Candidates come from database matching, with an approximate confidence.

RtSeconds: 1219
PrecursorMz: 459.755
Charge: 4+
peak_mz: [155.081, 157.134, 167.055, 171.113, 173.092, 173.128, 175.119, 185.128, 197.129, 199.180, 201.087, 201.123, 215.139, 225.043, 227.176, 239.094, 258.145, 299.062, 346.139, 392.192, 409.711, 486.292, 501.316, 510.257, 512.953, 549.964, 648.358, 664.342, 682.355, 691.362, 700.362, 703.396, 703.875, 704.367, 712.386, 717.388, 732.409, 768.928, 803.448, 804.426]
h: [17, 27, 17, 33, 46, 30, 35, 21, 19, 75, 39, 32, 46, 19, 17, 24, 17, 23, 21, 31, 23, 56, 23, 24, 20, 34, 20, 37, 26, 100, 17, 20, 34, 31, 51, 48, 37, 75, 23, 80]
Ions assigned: y_4 486.292 | y_11++ 648.358 | y_12++ 712.386 | y_13++ 768.928 | y_13+++ 512.953 | b_2 171.113 | y_2-H2O 258.145 | y_12-NH3++ 703.875
Candidates:
- VAEIQRPGENQKPLEK (highly likely, 90%)
PTMs: none
Bonds covered: 5 of 15
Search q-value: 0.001
Neutral mass: 1834.991 Da

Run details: The sample is from Nicotiana benthamiana. Conditions of this sample: material: leaf; treatment: biotin labelling; time: 2 h; extract: streptavidin enrichment of biotinylated proteins. Protein cleavage by trypsin. Instrument and fragmentation method: Q Exactive, HCD.